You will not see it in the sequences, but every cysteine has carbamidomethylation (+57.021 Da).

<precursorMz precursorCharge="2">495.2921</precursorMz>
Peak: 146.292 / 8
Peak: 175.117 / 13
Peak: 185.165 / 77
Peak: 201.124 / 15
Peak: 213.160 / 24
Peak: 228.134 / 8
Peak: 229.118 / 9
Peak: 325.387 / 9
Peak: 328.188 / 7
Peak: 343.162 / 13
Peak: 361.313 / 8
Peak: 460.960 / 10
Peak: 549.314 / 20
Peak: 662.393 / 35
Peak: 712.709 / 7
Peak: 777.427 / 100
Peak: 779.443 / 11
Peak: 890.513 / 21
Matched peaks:
- 175.117: y(1) +R
- 549.314: y(4) +NLF
- 662.393: y(5) +I
- 777.427: y(6) +D
- 890.513: y(7) +L
- 213.160: b(2) +VL
- 328.188: b(3) +D
- 185.165: a(2)
- 201.124: int. LD-CO
- 228.134: int. IN
- 229.118: int. LD
- 343.162: int. DIN
Best hit: VLDINLFR
Match probability: 50%
Other candidates: VIDINLFR (prob. 50%)
Mass alone cannot separate the I and L versions.

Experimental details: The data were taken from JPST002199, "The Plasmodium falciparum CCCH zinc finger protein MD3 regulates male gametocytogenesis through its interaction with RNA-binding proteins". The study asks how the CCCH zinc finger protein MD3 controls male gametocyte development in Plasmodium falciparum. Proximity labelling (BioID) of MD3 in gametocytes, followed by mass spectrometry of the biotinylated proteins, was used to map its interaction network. BioID proximity labelling in gametocytes, streptavidin enrichment of biotinylated proteins, then LC-MS/MS proteomics. The sample: organism: Plasmodium falciparum. Digestion of the proteins employed trypsin. The technique used to fragment the peptides was HCD.